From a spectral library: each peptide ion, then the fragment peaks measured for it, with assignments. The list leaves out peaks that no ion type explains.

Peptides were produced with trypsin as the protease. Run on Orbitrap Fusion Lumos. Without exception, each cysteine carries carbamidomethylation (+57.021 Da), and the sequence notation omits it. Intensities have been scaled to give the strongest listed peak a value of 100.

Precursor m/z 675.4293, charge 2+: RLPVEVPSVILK
129.102 11 y1-H2O
130.086 8 y1-NH3
147.113 21 y1
167.081 3 internal PS-H2O
185.092 4 internal PS
242.185 3 y2-H2O
260.197 22 y2
373.280 6 y3
595.356 12 b5
656.435 6 y6
666.426 5 p-H2O(2+)
694.423 28 b6
860.497 16 b8-H2O
878.506 17 b8
949.581 19 a9
959.567 10 b9-H2O
977.576 53 b9
1062.665 26 a10
1080.668 2 y10
1090.660 39 b10
1175.748 12 y11-H2O
1203.744 16 b11
1349.852 100 p
Confidence in the match: 0.99

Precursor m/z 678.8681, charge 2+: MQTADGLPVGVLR
104.053 30 immonium M
175.119 9 y1
243.080 13 b2-NH3
260.106 39 b2
288.203 4 y2
343.143 6 b3-H2O
353.219 4 internal PVGV
361.152 9 b3
444.291 9 y4
623.390 7 y6-NH3
640.413 89 y6
753.498 4 y7
810.519 58 y8
925.545 46 y9
996.581 39 y10
1097.629 100 y11
1207.677 6 y12-H2O
Confidence in the match: 0.99

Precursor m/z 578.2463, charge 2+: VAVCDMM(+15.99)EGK
129.102 7 y1-H2O
130.085 2 y1-NH3
133.043 6 immonium C(cam)
143.118 52 a2
147.113 3 y1
171.113 55 b2
204.134 10 y2
232.112 2 internal VC-CO
260.106 6 internal VC
270.182 7 b3
276.064 4 internal CD
315.165 12 y3-H2O
331.145 2 internal AVC
333.175 7 y3
375.134 3 internal VCD
407.106 2 internal CDM
435.149 2 y7-NH3(2+)
480.212 6 y4
547.257 6 y5-CH4SO
554.144 3 internal CDMM(+15.99)
611.253 17 y5
726.280 35 y6
822.310 36 y7-CH4SO
868.292 2 y7-H2O
869.292 5 y7-NH3
886.308 100 y7
921.376 28 y8-CH4SO
985.374 47 y8
992.415 12 y9-CH4SO
1056.418 22 y9
Confidence in the match: 0.90
Could also be: VAVCDM(+15.99)MEGK (confidence 0.10)

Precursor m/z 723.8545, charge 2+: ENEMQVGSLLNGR
101.070 2 immonium Q
102.055 8 a1
104.052 3 immonium M
175.119 5 y1
200.139 2 internal QV-CO
216.097 4 a2
226.082 15 b2-H2O
227.064 2 b2-NH3
228.134 2 internal QV
232.140 5 y2
244.092 13 b2
260.106 6 internal MQ
329.154 2 y3-NH3
346.182 9 y3
355.123 29 b3-H2O
371.138 4 internal EMQ-H2O
373.134 17 b3
375.133 5 internal NEM
389.147 3 internal EMQ
459.266 11 y4
486.164 8 b4-H2O
503.189 2 internal NEMQ
504.178 3 b4
572.352 7 y5
615.209 2 b5-NH3
632.235 2 b5
659.384 11 y6
698.387 2 y7-H2O
713.284 2 b6-H2O
716.403 100 y7
798.444 2 y8-NH3
815.471 60 y8
925.517 3 y9-H2O
926.501 14 y9-NH3
943.527 39 y9
1074.569 23 y10
Confidence in the match: 0.99